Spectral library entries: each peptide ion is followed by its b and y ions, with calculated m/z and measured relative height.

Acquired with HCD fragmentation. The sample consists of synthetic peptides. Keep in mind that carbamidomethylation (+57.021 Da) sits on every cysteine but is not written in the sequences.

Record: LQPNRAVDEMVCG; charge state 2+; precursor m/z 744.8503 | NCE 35
1) m/z 236.07 (100) "y2"
2) m/z 242.15 (34) "b2"
3) m/z 335.14 (8) "y3"
4) m/z 339.20 (2) "b3"
5) m/z 512.26 (3) "b9++"
6) m/z 609.35 (5) "b5"
7) m/z 680.38 (4) "b6"
8) m/z 779.45 (5) "b7"
9) m/z 894.48 (46) "b8"
10) m/z 1023.52 (48) "b9"
11) m/z 1036.46 (2) "y9"
12) m/z 1154.56 (36) "b10"
13) m/z 1247.55 (51) "y11"
14) m/z 1253.63 (15) "b11"

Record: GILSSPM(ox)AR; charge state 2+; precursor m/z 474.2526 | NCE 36
1) m/z 171.11 (52) "b2"
2) m/z 175.12 (17) "y1"
3) m/z 245.63 (15) "y4++"
4) m/z 246.16 (8) "y2"
5) m/z 284.20 (9) "b3"
6) m/z 289.14 (5) "y5++"
7) m/z 371.23 (2) "b4"
8) m/z 393.19 (4) "y3"
9) m/z 490.24 (46) "y4"
10) m/z 577.28 (45) "y5"
11) m/z 664.31 (100) "y6"
12) m/z 777.39 (38) "y7"

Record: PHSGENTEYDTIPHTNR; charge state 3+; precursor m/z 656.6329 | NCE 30
1) m/z 175.12 (4) "y1"
2) m/z 235.12 (23) "b2"
3) m/z 264.14 (6) "y4++"
4) m/z 289.16 (2) "y2"
5) m/z 312.66 (36) "y5++"
6) m/z 322.15 (1) "b3"
7) m/z 369.21 (1) "y6++"
8) m/z 390.21 (7) "y3"
9) m/z 419.73 (1) "y7++"
10) m/z 426.68 (3) "b8++"
11) m/z 477.24 (1) "y8++"
12) m/z 508.21 (3) "b9++"
13) m/z 508.22 (3) "b5"
14) m/z 527.27 (6) "y4"
15) m/z 558.78 (2) "y9++"
16) m/z 565.72 (8) "b10++"
17) m/z 616.25 (8) "b11++"
18) m/z 622.26 (4) "b6"
19) m/z 624.32 (100) "y5"
20) m/z 723.31 (3) "b7"
21) m/z 737.41 (4) "y6"
22) m/z 823.87 (2) "y14++"
23) m/z 838.45 (6) "y7"
24) m/z 852.35 (11) "b8"
25) m/z 867.39 (3) "y15++"
26) m/z 935.92 (1) "y16++"
27) m/z 953.48 (6) "y8"
28) m/z 1015.41 (2) "b9"
29) m/z 1116.54 (4) "y9"
30) m/z 1130.44 (4) "b10"
31) m/z 1231.49 (7) "b11"
32) m/z 1344.57 (3) "b12"

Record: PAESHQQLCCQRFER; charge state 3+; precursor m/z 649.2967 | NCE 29
1) m/z 169.10 (44) "b2"
2) m/z 175.12 (20) "y1"
3) m/z 298.14 (22) "b3"
4) m/z 522.23 (9) "b5"
5) m/z 584.77 (13) "y8++"
6) m/z 648.80 (23) "y9++"
7) m/z 712.83 (68) "y10++"
8) m/z 781.36 (47) "y11++"
9) m/z 824.88 (92) "y12++"
10) m/z 889.40 (100) "y13++"
11) m/z 924.92 (79) "y14++"

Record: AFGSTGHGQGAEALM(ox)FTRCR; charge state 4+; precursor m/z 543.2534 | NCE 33
1) m/z 175.12 (9) "y1"
2) m/z 219.11 (22) "b2"
3) m/z 246.13 (1) "y3++"
4) m/z 276.13 (2) "b3"
5) m/z 335.15 (2) "y2"
6) m/z 370.19 (2) "y5++"
7) m/z 535.77 (7) "y8++"
8) m/z 550.59 (28) "y14+++"
9) m/z 569.60 (14) "y15+++"
10) m/z 600.29 (4) "y9++"
11) m/z 603.28 (16) "y16+++"
12) m/z 612.62 (2) "b18+++"
13) m/z 632.29 (40) "y17+++"
14) m/z 651.30 (100) "y18+++"
15) m/z 664.32 (16) "y11++"
16) m/z 700.32 (9) "y19+++"
17) m/z 728.35 (11) "y12++"
18) m/z 756.86 (60) "y13++"
19) m/z 825.39 (13) "y14++"
20) m/z 853.90 (13) "y15++"
21) m/z 904.42 (2) "y16++"

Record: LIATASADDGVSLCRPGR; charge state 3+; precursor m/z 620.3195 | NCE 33
1) m/z 175.12 (5) "y1"
2) m/z 227.18 (24) "b2"
3) m/z 298.21 (5) "b3"
4) m/z 329.19 (7) "y3"
5) m/z 399.26 (1) "b4"
6) m/z 423.22 (1) "y7++"
7) m/z 501.27 (41) "y9++"
8) m/z 558.78 (22) "y10++"
9) m/z 616.30 (6) "y11++"
10) m/z 651.81 (7) "y12++"
11) m/z 695.33 (27) "y13++"
12) m/z 730.85 (24) "y14++"
13) m/z 758.41 (1) "y6"
14) m/z 781.37 (31) "y15++"
15) m/z 816.89 (100) "y16++"
16) m/z 845.44 (2) "y7"
17) m/z 873.43 (7) "y17++"
18) m/z 1001.53 (2) "y9"

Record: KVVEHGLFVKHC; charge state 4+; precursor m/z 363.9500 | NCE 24
1) m/z 179.05 (78) "y1"
2) m/z 222.60 (2) "y3++"
3) m/z 228.17 (4) "b2"
4) m/z 272.14 (5) "y4++"
5) m/z 297.17 (10) "b5++"
6) m/z 304.18 (7) "b8+++"
7) m/z 316.11 (47) "y2"
8) m/z 325.68 (5) "b6++"
9) m/z 327.24 (4) "b3"
10) m/z 333.17 (28) "y8+++"
11) m/z 337.20 (5) "b9+++"
12) m/z 345.67 (26) "y5++"
13) m/z 376.19 (4) "y9+++"
14) m/z 382.23 (14) "b7++"
15) m/z 402.22 (6) "y6++"
16) m/z 409.21 (67) "y10+++"
17) m/z 425.58 (11) "b11+++"
18) m/z 430.73 (61) "y7++"
19) m/z 442.23 (100) "y11+++"
20) m/z 444.20 (51) "y3"
21) m/z 455.76 (11) "b8++"
22) m/z 456.28 (10) "b4"
23) m/z 499.26 (60) "y8++"
24) m/z 505.30 (2) "b9++"
25) m/z 543.27 (23) "y4"
26) m/z 563.78 (60) "y9++"
27) m/z 569.34 (2) "b10++"
28) m/z 613.31 (54) "y10++"
29) m/z 650.36 (2) "b6"
30) m/z 690.34 (20) "y5"
31) m/z 763.45 (3) "b7"
32) m/z 860.44 (9) "y7"
33) m/z 910.51 (2) "b8"
34) m/z 1009.58 (3) "b9"

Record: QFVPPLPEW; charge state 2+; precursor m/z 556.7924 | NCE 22
1) m/z 205.10 (37) "y1"
2) m/z 276.13 (5) "b2"
3) m/z 334.14 (3) "y2"
4) m/z 375.20 (19) "b3"
5) m/z 431.19 (100) "y3"
6) m/z 472.26 (5) "b4"
7) m/z 641.33 (3) "y5"
8) m/z 682.39 (63) "b6"
9) m/z 738.38 (28) "y6"
10) m/z 779.45 (4) "b7"
11) m/z 908.49 (26) "b8"

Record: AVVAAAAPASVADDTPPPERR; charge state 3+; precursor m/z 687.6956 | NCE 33
1) m/z 171.11 (73) "b2"
2) m/z 175.12 (11) "y1"
3) m/z 270.18 (41) "b3"
4) m/z 331.22 (9) "y2"
5) m/z 341.22 (18) "b4"
6) m/z 376.21 (2) "y6++"
7) m/z 412.26 (9) "b5"
8) m/z 426.74 (11) "y7++"
9) m/z 483.29 (8) "b6"
10) m/z 484.25 (14) "y8++"
11) m/z 541.76 (2) "y9++"
12) m/z 554.33 (3) "b7"
13) m/z 557.32 (1) "y4"
14) m/z 577.28 (3) "y10++"
15) m/z 626.82 (3) "y11++"
16) m/z 654.37 (2) "y5"
17) m/z 670.33 (9) "y12++"
18) m/z 705.85 (5) "y13++"
19) m/z 751.42 (10) "y6"
20) m/z 754.38 (100) "y14++"
21) m/z 789.90 (45) "y15++"
22) m/z 825.42 (76) "y16++"
23) m/z 852.47 (29) "y7"
24) m/z 860.93 (83) "y17++"
25) m/z 896.45 (95) "y18++"
26) m/z 945.99 (38) "y19++"
27) m/z 967.50 (11) "y8"

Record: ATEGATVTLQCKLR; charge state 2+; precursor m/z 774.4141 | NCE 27
1) m/z 173.09 (5) "b2"
2) m/z 175.12 (13) "y1"
3) m/z 288.20 (4) "y2"
4) m/z 359.16 (11) "b4"
5) m/z 416.30 (3) "y3"
6) m/z 430.19 (11) "b5"
7) m/z 531.24 (8) "b6"
8) m/z 559.82 (21) "y9++"
9) m/z 576.33 (15) "y4"
10) m/z 595.34 (7) "y10++"
11) m/z 623.85 (51) "y11++"
12) m/z 630.31 (3) "b7"
13) m/z 687.36 (3) "b13++"
14) m/z 688.37 (55) "y12++"
15) m/z 704.39 (27) "y5"
16) m/z 731.36 (3) "b8"
17) m/z 738.90 (17) "y13++"
18) m/z 817.47 (27) "y6"
19) m/z 918.52 (100) "y7"
20) m/z 1017.59 (47) "y8"
21) m/z 1118.64 (67) "y9"
22) m/z 1189.67 (11) "y10"
23) m/z 1246.69 (27) "y11"
24) m/z 1375.74 (9) "y12"